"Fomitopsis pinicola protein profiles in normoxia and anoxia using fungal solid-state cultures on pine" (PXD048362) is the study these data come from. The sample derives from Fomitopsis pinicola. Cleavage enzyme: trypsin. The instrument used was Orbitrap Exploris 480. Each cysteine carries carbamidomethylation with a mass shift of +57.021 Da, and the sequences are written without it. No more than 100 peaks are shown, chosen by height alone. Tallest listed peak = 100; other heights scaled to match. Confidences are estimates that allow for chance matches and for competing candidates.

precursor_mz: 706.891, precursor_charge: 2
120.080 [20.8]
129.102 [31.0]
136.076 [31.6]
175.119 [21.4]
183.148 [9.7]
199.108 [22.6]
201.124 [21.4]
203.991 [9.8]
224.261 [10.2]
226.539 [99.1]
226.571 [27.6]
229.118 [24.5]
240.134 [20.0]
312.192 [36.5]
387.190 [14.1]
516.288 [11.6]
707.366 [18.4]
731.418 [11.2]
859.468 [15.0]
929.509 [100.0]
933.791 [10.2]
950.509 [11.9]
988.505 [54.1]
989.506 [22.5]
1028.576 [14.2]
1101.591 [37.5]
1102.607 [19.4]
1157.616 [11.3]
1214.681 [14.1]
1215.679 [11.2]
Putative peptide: TPLIENLVSGVDR, 0.90
Mods: none
Theoretical neutral mass: 1411.7671 Da
Matched intensity: 31%
Bond coverage: 5 of 12
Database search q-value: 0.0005
Neutral mass: 1411.767 Da
Residues the ladder does not order: T1-P2, N6-D12
Peaks accounted for:
  175.119 y1
  199.108 b2
  312.192 b3
  859.468 y8
  988.505 y9
  989.506 y9 isotope
  1101.591 y10
  1214.681 y11
  1215.679 y11 isotope